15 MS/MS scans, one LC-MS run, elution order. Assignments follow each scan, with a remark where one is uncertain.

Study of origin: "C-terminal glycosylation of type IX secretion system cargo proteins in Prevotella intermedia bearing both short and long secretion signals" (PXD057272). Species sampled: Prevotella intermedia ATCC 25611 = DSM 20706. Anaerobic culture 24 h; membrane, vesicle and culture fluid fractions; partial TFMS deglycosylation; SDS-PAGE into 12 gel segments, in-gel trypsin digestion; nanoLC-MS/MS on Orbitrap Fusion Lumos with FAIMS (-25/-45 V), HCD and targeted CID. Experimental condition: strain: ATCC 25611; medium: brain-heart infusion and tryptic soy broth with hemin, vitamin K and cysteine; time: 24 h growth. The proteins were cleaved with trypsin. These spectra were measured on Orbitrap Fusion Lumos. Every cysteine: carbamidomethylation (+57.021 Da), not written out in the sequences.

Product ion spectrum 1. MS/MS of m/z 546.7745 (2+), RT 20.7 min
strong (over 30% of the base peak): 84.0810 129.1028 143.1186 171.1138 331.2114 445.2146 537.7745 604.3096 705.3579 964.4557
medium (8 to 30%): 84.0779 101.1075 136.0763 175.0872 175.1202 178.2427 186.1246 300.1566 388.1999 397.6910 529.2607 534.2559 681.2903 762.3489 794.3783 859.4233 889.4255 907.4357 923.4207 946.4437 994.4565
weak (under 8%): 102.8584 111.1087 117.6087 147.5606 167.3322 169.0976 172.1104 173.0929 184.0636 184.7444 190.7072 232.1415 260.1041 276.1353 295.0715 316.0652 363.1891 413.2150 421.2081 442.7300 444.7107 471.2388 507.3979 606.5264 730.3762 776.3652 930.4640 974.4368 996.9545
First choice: KGW(ox)TGTDVGR
Conf.: highly likely
What each peak is:
  84.0810 immonium K-NH3
  101.1075 a1
  169.0976 b2-NH3
  175.1202 y1
  186.1246 b2
  232.1415 y2
  260.1041 GW(ox) internal
  331.2114 y3
  388.1999 b3
  445.2146 y8-H2O^2+
  471.2388 b4-H2O
  537.7745 prec-H2O^2+
  604.3096 y6
  705.3579 y7
  762.3489 b7
  889.4255 y8-H2O
  907.4357 y8
  946.4437 y9-H2O
  964.4557 y9

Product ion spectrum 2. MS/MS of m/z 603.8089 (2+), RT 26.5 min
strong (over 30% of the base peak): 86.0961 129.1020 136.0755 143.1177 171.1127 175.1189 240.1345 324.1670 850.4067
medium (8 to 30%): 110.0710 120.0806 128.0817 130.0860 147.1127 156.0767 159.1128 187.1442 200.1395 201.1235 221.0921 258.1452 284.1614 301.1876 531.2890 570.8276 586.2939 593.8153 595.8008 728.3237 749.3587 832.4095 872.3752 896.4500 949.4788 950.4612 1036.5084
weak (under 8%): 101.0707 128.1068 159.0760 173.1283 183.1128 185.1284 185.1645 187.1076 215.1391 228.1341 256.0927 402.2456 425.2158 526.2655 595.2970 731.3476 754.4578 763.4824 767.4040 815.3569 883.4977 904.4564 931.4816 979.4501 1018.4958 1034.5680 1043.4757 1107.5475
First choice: VASVTW(diox)EQVR
Conf.: highly likely
What each peak is:
  101.0707 immonium Q
  143.1177 a2
  171.1127 b2
  175.1189 y1
  240.1345 b3-H2O
  258.1452 b3
  402.2456 y3
  531.2890 y4
  595.2970 prec-NH3^2+
  731.3476 y5-H2O
  749.3587 y5
  850.4067 y6
  949.4788 y7
  1018.4958 y8-H2O
  1036.5084 y8
  1107.5475 y9

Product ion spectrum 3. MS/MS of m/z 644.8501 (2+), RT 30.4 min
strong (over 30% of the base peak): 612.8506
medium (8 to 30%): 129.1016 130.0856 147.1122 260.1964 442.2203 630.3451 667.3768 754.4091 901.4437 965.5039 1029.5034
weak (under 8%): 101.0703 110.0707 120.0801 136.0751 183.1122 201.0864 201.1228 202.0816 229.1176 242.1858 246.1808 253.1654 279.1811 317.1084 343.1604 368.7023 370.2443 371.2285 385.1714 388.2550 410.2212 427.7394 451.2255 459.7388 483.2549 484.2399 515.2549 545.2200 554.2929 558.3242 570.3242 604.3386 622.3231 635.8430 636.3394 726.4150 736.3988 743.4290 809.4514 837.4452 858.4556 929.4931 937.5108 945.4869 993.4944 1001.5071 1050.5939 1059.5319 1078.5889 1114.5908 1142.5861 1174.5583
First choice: (+26)-LREEISM(ox)QIK
Conf.: more likely than not
What each peak is:
  101.0703 immonium Q
  129.1016 y1-H2O
  130.0856 y1-NH3
  147.1122 y1
  242.1858 y2-H2O
  260.1964 y2
  279.1811 b2-NH3
  368.7023 b6-H2O^2+
  370.2443 y3-H2O
  371.2285 y3-NH3
  388.2550 y3
  442.2203 b7-H2O^2+
  451.2255 b7^2+
  515.2549 b8^2+
  554.2929 b4
  558.3242 y5-CH4SO
  612.8506 prec-CH4SO^2+
  622.3231 y5
  635.8430 prec-H2O^2+
  636.3394 prec-NH3^2+
  667.3768 b5
  726.4150 a6
  736.3988 b6-H2O
  754.4091 b6
  837.4452 b7-CH4SO
  901.4437 b7
  929.4931 y8-CH4SO
  965.5039 b8-CH4SO
  993.4944 y8
  1001.5071 a8
  1029.5034 b8
  1078.5889 b9-CH4SO
  1114.5908 a9
  1142.5861 b9

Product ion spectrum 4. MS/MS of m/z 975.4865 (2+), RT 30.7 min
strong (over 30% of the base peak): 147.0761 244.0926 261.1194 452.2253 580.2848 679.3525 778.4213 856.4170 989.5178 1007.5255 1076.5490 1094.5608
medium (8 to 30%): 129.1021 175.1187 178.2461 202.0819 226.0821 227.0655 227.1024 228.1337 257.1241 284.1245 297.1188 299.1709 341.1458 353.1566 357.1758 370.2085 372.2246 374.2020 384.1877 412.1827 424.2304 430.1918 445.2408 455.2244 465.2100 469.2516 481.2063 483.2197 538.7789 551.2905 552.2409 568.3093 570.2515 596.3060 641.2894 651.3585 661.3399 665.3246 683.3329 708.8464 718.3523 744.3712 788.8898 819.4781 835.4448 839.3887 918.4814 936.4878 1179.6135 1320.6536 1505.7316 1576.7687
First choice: AGSHVQVVGTASPEGGAALNQ
Conf.: almost certain
What each peak is:
  147.0761 y1
  227.1024 PE internal
  228.1337 VQ internal
  244.0926 y2-NH3
  257.1241 GGAA internal
  261.1194 y2
  284.1245 PEG internal
  299.1709 ALN internal
  341.1458 PEGG internal
  353.1566 b4
  357.1758 y3-NH3
  370.2085 AALN internal
  374.2020 y3
  412.1827 PEGGA internal
  424.2304 a5
  445.2408 y4
  452.2253 b5
  483.2197 PEGGAA internal
  538.7789 b12-H2O^2+
  580.2848 b6
  596.3060 b13^2+
  651.3585 a7
  661.3399 b7-H2O
  679.3525 b7
  708.8464 b16-H2O^2+
  744.3712 b17-H2O^2+
  778.4213 b8
  788.8898 b18^2+
  835.4448 b9
  839.3887 y9-NH3
  856.4170 y9
  918.4814 b10-H2O
  936.4878 b10
  989.5178 b11-H2O
  1007.5255 b11
  1076.5490 b12-H2O
  1094.5608 b12
  1320.6536 b14
  1505.7316 b17
  1576.7687 b18

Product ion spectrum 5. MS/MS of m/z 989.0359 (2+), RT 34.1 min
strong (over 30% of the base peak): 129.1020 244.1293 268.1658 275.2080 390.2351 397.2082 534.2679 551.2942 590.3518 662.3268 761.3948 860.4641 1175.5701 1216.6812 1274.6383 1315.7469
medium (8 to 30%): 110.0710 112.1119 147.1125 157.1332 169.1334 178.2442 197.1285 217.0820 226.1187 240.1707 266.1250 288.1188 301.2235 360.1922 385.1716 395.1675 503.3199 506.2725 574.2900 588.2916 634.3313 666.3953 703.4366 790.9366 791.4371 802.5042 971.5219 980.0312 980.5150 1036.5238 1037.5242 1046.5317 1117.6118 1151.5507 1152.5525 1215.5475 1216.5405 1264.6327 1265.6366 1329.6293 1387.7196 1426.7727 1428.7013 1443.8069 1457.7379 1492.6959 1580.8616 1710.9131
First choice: (+26)-IQEHQVVEGEVISIDKK
Conf.: highly likely
What each peak is:
  110.0710 immonium H
  112.1119 a1
  129.1020 y1-H2O
  147.1125 y1
  240.1707 a2
  244.1293 DK internal
  266.1250 HQ internal
  268.1658 b2
  275.2080 y2
  390.2351 y3
  395.1675 QEH internal
  397.2082 b3
  503.3199 y4
  506.2725 a4
  534.2679 b4
  588.2916 b10^2+
  590.3518 y5
  634.3313 a5
  662.3268 b5
  703.4366 y6
  761.3948 b6
  790.9366 y14^2+
  791.4371 y14^2+ iso1
  802.5042 y7
  860.4641 b7
  980.0312 prec-H2O^2+
  980.5150 prec-NH3^2+
  1046.5317 b9
  1117.6118 y10
  1175.5701 b10
  1216.6812 y11
  1274.6383 b11
  1315.7469 y12
  1387.7196 b12
  1426.7727 y13-NH3
  1443.8069 y13
  1457.7379 b13-NH3
  1580.8616 y14

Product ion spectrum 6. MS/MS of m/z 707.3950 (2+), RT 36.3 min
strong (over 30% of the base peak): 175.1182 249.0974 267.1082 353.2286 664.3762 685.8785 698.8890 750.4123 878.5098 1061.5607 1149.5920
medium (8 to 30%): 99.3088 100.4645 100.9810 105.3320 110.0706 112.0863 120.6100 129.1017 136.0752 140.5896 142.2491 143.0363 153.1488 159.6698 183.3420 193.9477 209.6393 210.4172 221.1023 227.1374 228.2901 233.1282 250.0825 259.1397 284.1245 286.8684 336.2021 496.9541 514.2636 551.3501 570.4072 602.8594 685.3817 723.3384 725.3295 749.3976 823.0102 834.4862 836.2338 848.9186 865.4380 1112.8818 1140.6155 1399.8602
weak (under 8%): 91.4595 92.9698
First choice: (+26)-IGRPVDITPYTR
Conf.: less likely
What each peak is:
  112.0863 immonium R-NH3
  136.0752 immonium Y
  175.1182 y1
  259.1397 y2-NH3
  336.2021 b3-NH3
  353.2286 b3
  664.3762 b6
  750.4123 y6
  865.4380 y7
  878.5098 b8
  1061.5607 y9

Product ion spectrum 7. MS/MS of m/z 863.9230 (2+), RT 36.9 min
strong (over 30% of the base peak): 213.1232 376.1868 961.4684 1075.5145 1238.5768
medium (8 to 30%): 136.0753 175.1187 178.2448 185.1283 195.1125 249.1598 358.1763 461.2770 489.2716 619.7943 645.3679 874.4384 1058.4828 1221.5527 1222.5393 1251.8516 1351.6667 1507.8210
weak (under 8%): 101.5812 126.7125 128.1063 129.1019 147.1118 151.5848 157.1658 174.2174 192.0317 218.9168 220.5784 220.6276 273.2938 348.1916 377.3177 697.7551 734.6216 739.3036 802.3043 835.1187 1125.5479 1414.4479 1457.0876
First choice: (ac)-LGYIYNSNDNLKDR
Conf.: highly likely
What each peak is:
  128.1063 a1
  136.0753 immonium Y
  175.1187 y1
  185.1283 a2
  195.1125 b2-H2O
  213.1232 b2
  348.1916 a3
  358.1763 b3-H2O
  376.1868 b3
  461.2770 a4
  489.2716 b4
  619.7943 y10^2+
  645.3679 y5
  874.4384 y7
  961.4684 y8
  1058.4828 y9-NH3
  1075.5145 y9
  1221.5527 y10-NH3
  1238.5768 y10
  1351.6667 y11

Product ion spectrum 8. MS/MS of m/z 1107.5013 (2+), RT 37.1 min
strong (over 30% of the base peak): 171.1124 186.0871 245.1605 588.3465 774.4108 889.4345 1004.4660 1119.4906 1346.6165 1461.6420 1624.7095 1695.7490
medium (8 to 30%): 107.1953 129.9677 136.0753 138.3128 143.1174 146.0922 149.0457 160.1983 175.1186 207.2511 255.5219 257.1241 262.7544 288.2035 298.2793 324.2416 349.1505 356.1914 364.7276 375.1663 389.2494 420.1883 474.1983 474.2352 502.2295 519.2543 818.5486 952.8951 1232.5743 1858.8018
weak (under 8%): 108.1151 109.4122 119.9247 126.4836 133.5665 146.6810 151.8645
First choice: VAGQYAYDNLDDDGEAQTLR
Conf.: almost certain
What each peak is:
  136.0753 immonium Y
  143.1174 a2
  171.1124 b2
  175.1186 y1
  186.0871 GQ internal
  257.1241 AGQ internal
  288.2035 y2
  349.1505 GQY internal
  356.1914 b4
  389.2494 y3
  420.1883 AGQY internal
  502.2295 b5-NH3
  519.2543 b5
  588.3465 y5
  774.4108 y7
  889.4345 y8
  1004.4660 y9
  1119.4906 y10
  1232.5743 y11
  1346.6165 y12
  1461.6420 y13
  1624.7095 y14
  1695.7490 y15
  1858.8018 y16

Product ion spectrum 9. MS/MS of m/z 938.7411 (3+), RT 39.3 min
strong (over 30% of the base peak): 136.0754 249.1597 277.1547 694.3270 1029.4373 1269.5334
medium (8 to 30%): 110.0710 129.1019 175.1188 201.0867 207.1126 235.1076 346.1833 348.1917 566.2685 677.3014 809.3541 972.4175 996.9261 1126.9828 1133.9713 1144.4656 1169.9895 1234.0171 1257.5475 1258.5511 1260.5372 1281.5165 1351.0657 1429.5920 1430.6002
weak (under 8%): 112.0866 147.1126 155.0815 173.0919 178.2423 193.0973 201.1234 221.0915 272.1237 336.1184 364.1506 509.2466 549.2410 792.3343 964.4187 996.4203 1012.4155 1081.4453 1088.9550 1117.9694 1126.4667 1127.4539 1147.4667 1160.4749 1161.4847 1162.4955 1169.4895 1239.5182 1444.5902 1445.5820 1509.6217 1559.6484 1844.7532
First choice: IYAEAGW(diox)NRYEGDLDGYDQGYGNR
Conf.: highly likely
What each peak is:
  112.0866 immonium R-NH3
  136.0754 immonium Y
  173.0919 AE-CO internal
  175.1188 y1
  193.0973 GY-CO internal
  201.0867 AE internal
  207.1126 YA-CO internal
  221.0915 GY internal
  235.1076 YA internal
  249.1597 a2
  272.1237 AEA internal
  277.1547 b2
  336.1184 DGY internal
  346.1833 y3
  348.1917 b3
  364.1506 YAE internal
  509.2466 y4
  549.2410 y5-NH3
  566.2685 y5
  677.3014 y6-NH3
  694.3270 y6
  792.3343 y7-NH3
  809.3541 y7
  972.4175 y8
  996.4203 y17^2+
  996.9261 y17^2+ iso1
  1012.4155 y9-NH3
  1029.4373 y9
  1133.9713 y19^2+
  1144.4656 y10
  1169.4895 y20^2+
  1169.9895 y20^2+ iso1
  1234.0171 y21^2+
  1257.5475 y11
  1258.5511 y11 iso1
  1260.5372 y22-H2O^2+
  1269.5334 y22^2+
  1351.0657 y23^2+
  1429.5920 y13
  1430.6002 y13 iso1

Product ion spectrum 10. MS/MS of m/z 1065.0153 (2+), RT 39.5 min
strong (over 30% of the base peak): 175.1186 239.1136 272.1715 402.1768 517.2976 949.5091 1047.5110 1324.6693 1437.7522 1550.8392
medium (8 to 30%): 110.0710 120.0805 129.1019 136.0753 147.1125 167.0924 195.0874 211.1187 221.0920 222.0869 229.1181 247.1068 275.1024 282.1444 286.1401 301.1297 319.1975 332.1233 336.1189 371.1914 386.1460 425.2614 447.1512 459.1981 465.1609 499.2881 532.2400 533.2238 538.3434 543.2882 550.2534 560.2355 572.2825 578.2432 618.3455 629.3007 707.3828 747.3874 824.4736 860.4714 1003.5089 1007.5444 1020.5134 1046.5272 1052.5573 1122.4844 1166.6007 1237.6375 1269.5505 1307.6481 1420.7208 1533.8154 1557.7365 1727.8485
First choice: unidentified

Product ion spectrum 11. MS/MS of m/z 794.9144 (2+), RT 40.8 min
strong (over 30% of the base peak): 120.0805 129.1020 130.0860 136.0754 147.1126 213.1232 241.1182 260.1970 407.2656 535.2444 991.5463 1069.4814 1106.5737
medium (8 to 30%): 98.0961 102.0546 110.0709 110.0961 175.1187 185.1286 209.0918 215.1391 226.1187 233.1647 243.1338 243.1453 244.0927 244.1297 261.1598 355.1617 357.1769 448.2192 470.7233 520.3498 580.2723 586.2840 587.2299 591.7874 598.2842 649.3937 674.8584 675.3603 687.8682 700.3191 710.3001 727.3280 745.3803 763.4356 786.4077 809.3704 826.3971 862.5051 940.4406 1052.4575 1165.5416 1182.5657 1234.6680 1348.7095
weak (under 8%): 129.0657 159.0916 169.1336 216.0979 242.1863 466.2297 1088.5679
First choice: (+26)-VDNKDEVNELFIK
Conf.: more likely than not
What each peak is:
  98.0961 a1
  102.0546 immonium E
  120.0805 immonium F
  129.1020 y1-H2O
  130.0860 y1-NH3
  147.1126 y1
  213.1232 a2
  215.1391 EL-CO internal
  216.0979 NE-CO internal
  233.1647 LF-CO internal
  241.1182 b2
  242.1863 y2-H2O
  243.1338 EL internal
  243.1453 NK internal
  244.0927 NE internal
  244.1297 KD internal
  260.1970 y2
  261.1598 LF internal
  355.1617 b3
  357.1769 NEL internal
  407.2656 y3
  466.2297 b4-NH3
  470.7233 b8^2+
  520.3498 y4
  535.2444 b9^2+
  580.2723 b5-H2O
  591.7874 b10^2+
  598.2842 b5
  649.3937 y5
  674.8584 y11^2+
  675.3603 y11^2+ iso1
  710.3001 b6-NH3
  727.3280 b6
  763.4356 y6
  786.4077 prec-NH3^2+
  809.3704 b7-NH3
  826.3971 b7
  862.5051 y7
  940.4406 b8
  991.5463 y8
  1052.4575 b9-NH3
  1069.4814 b9
  1088.5679 y9-H2O
  1106.5737 y9
  1165.5416 b10-NH3
  1182.5657 b10
  1234.6680 y10
  1348.7095 y11

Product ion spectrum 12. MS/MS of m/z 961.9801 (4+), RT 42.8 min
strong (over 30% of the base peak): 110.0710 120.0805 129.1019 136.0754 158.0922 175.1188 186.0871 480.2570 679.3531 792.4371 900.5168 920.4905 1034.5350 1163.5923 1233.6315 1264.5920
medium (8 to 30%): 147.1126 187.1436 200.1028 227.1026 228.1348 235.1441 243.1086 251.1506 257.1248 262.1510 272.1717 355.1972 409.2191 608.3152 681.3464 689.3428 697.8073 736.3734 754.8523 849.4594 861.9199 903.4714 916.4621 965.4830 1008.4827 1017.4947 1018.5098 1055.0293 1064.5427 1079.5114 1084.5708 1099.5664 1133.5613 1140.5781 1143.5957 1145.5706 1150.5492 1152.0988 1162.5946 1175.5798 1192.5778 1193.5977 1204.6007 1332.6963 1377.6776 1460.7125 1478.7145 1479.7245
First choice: NAATQIHLDADNLTPEKM(ox)KQFEVAQNQLAQAFSR isolated at M+1
Conf.: about even
Lower-ranked matches: NAATQIHLDADNLTPEKM(ox)KQ(deam)FEVAQNQLAQAFSR (about even)
What each peak is, taking the likeliest candidate:
  110.0710 immonium H
  120.0805 immonium F
  158.0922 a2
  175.1188 y1
  186.0871 b2
  200.1028 AQ internal
  227.1026 PE internal
  228.1348 NL internal
  243.1086 QN internal
  251.1506 IH internal
  257.1248 b3
  262.1510 y2
  355.1972 PEK internal
  409.2191 y3
  480.2570 y4
  608.3152 y5
  679.3531 y6
  689.3428 b13^2+
  736.3734 b7
  792.4371 y7
  849.4594 b8
  903.4714 y8-NH3
  920.4905 y8
  1034.5350 y9
  1145.5706 y10-NH3
  1150.5492 b11
  1162.5946 y10
  1163.5923 y10 iso1
  1233.6315 y11
  1264.5920 b12
  1332.6963 y12
  1377.6776 b13
  1460.7125 b14-H2O
  1478.7145 b14
  1479.7245 b14 iso1

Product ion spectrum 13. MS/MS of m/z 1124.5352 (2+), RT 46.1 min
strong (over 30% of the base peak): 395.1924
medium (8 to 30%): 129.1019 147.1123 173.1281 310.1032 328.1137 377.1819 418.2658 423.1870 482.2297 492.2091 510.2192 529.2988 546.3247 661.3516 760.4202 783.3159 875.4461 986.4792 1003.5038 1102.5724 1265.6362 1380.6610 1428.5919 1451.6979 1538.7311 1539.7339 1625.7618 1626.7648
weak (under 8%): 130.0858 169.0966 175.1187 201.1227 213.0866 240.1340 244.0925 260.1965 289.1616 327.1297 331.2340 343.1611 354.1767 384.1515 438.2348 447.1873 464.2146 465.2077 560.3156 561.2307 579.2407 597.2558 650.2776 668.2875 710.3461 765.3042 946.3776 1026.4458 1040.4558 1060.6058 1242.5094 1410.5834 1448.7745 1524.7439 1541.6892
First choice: SLPD(-h2o)DISSADYVQDVDQSALK
Conf.: more likely than not
Lower-ranked matches: S(-h2o)LPDDISSADYVQDVDQSALK (less likely); SLPDD(-h2o)ISSADYVQDVDQSALK (less likely)
What each peak is, taking the likeliest candidate:
  129.1019 y1-H2O
  130.0858 y1-NH3
  147.1123 y1
  173.1281 a2
  201.1227 b2
  244.0925 QD internal
  260.1965 y2
  310.1032 PD(-h2o)D internal
  331.2340 y3
  343.1611 VQD internal
  377.1819 b4-H2O
  395.1924 b4
  418.2658 y4
  423.1870 LPD(-h2o)D internal
  492.2091 b5-H2O
  510.2192 b5
  529.2988 y5-NH3
  546.3247 y5
  661.3516 y6
  760.4202 y7
  875.4461 y8
  986.4792 y9-NH3
  1003.5038 y9
  1102.5724 y10
  1265.6362 y11
  1380.6610 y12
  1451.6979 y13
  1538.7311 y14
  1539.7339 y14 iso1
  1625.7618 y15
  1626.7648 y15 iso1

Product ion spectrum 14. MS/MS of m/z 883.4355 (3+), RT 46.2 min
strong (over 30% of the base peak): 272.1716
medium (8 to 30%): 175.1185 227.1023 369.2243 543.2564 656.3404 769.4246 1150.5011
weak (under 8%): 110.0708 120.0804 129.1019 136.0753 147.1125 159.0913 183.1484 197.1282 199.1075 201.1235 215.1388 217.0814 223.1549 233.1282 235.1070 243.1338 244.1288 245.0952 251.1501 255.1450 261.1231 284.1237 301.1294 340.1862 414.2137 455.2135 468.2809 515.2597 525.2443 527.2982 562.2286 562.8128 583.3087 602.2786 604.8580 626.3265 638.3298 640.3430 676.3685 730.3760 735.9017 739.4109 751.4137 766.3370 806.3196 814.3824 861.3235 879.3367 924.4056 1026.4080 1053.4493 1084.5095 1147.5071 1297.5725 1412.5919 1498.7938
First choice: (ac)-SLYHIIKPEIDFPEGTSEYDPR
Conf.: highly likely
What each peak is:
  110.0708 immonium H
  120.0804 immonium F
  136.0753 immonium Y
  175.1185 y1
  199.1075 PE-CO internal
  215.1388 a2
  217.0814 SE internal
  223.1549 HI-CO internal
  227.1023 PE internal
  243.1338 b2
  251.1501 HI internal
  255.1450 y2-NH3
  272.1716 y2
  284.1237 PEG internal
  301.1294 YH internal
  340.1862 PEI internal
  414.2137 LYH internal
  455.2135 PEID internal
  468.2809 IKPE internal
  515.2597 a4
  525.2443 b4-H2O
  527.2982 LYHI internal
  543.2564 b4
  602.2786 PEIDF internal
  638.3298 b5-H2O
  656.3404 b5
  676.3685 b11^2+
  751.4137 b6-H2O
  766.3370 y6
  769.4246 b6
  924.4056 y8
  1053.4493 y9
  1150.5011 y10
  1297.5725 y11
  1412.5919 y12
  1498.7938 b12

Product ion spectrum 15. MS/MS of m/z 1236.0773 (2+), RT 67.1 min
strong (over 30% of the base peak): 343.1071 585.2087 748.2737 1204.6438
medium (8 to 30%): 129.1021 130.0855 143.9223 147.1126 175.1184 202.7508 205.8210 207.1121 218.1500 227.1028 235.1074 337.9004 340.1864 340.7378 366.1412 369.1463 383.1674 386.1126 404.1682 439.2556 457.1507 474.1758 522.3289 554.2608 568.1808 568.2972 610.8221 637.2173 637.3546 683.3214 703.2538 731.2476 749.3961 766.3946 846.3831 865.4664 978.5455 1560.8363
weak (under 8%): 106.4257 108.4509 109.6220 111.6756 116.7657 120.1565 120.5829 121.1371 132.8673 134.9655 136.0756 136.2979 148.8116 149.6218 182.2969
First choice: (pyro)-EACNQYYENIPEIVEDYLVK
Conf.: more likely than not
What each peak is:
  129.1021 y1-H2O
  130.0855 y1-NH3
  136.0756 immonium Y
  147.1126 y1
  227.1028 PE internal
  340.1864 IPE internal
  343.1071 b3
  439.2556 PEIV internal
  457.1507 b4
  474.1758 ACNQ internal
  522.3289 y4
  568.1808 b5-NH3
  568.2972 PEIVE internal
  585.2087 b5
  637.3546 y5
  683.3214 PEIVED internal
  731.2476 b6-NH3
  748.2737 b6
  766.3946 y6
  865.4664 y7
  978.5455 y8
  1204.6438 y10